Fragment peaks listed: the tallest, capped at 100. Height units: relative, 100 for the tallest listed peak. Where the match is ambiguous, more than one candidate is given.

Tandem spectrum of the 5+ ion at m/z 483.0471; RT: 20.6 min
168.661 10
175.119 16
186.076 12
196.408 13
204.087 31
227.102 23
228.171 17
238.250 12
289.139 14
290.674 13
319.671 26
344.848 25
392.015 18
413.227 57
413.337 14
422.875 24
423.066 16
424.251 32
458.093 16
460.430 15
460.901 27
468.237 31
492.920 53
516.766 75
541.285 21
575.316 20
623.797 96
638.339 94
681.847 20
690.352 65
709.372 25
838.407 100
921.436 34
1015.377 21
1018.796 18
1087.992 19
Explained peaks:
838.407,y(7)
638.339,y(5)
516.766,y(9)(2+)
690.352,b(11)(2+)
413.227,y(3)
492.920,b(12)(3+)
468.237,y(8)(2+)
319.671,y(5)(2+)
709.372,y(6)
344.848,y(9)(3+)
422.875,b(10)(3+)
227.102,int(PE)
541.285,y(4)
228.171,b(2)
175.119,y(1)
Proposed peptide: VKEERKEDHDLPPEAPQTHR, 0.99
PTMs: none
Chemical formula: C102H163N33O35
Mass error: +0.1 ppm
Source protein: Autism susceptibility gene 2 protein (AUTS2, Q8WXX7)
Position in protein: 982-1001
Order taken from the database: V1-K2, E3-D10, T18-H19

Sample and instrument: Source organism: Homo sapiens. Sample conditions: strain: U2OS; extract: His10-SUMO-2 conjugate purification (denaturing). Protein digestion was performed with trypsin. Dissociation method: HCD.